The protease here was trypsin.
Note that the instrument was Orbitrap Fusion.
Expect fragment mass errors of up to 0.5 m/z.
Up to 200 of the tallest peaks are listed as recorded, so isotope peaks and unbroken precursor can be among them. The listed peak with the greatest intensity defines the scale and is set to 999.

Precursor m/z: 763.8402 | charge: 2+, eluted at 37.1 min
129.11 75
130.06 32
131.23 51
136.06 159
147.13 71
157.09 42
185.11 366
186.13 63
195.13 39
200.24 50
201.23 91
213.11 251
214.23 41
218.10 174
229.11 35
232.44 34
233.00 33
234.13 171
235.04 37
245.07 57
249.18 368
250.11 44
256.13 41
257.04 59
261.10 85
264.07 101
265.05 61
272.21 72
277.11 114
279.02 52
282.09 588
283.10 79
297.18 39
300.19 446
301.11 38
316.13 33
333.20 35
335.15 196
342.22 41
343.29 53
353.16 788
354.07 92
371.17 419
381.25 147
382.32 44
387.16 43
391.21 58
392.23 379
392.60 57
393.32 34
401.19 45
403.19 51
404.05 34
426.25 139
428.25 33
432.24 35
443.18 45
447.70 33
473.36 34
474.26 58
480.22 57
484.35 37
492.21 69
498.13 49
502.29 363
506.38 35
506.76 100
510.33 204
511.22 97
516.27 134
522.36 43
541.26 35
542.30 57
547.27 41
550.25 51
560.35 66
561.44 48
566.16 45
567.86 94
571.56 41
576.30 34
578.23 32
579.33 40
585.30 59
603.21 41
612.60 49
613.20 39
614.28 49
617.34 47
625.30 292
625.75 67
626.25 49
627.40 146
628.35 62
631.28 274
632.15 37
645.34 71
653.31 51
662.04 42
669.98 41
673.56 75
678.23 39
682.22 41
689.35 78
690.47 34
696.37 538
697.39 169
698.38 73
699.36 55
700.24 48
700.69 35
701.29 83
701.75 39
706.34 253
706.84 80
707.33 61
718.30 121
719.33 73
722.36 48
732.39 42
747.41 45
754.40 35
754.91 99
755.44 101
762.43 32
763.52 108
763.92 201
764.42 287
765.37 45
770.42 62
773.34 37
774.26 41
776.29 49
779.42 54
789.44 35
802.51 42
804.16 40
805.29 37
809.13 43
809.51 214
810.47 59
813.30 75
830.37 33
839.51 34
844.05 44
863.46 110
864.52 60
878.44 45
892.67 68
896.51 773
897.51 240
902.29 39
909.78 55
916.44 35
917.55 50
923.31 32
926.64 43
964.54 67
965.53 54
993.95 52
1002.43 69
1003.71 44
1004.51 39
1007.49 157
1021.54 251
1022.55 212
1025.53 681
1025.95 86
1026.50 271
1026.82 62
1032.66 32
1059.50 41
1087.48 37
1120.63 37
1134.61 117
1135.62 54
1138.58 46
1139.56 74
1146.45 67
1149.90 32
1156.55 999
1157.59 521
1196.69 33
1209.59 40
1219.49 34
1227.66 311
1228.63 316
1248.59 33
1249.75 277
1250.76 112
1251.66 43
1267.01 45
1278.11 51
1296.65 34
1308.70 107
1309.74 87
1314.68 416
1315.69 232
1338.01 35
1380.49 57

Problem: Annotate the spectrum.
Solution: y10 = 1156.55; b4-H2O = 353.16; y8 = 896.51; y9 = 1025.53; b3-H2O = 282.09; y6 = 696.37; y10+i = 1157.59; b3 = 300.19; b4 = 371.17; y12 = 1314.68; a2 = 185.11; b5 = 502.29; y11 = 1227.66; y5 = 625.30; b6 = 631.28; y13(2+) = 706.34; b2 = 213.11; y8+i = 897.51; y12+i = 1315.69; y7 = 809.51; y4 = 510.33; y2 = 234.13; y6+i = 697.39; y9-H2O = 1007.49; y3 = 381.25; b7 = 718.30; p-H2O(2+) = 754.91; b4-H2O+i = 354.07; y1-H2O = 129.11; y10-NH3 = 1139.56; b7+i = 719.33; a3 = 272.21; y1 = 147.13; b11 = 1146.45; y7+i = 810.47; a5 = 474.26; y10-H2O = 1138.58; y8-H2O = 878.44; y3+i = 382.32; y11-H2O = 1209.59; b2-H2O = 195.13; b6+i = 632.15; y12-H2O = 1296.65

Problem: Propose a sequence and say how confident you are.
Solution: DPSAMESIADEFSK
Reliability: confident

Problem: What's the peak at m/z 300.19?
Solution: m/z 300.19 corresponds to b3, i.e. the first 3 residues (DPS), charge 1+.

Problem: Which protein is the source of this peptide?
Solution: Adenine phosphoribosyltransferase (apt, A9A3N4), residues 29 to 42.

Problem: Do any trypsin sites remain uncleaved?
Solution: Missed sites: 0.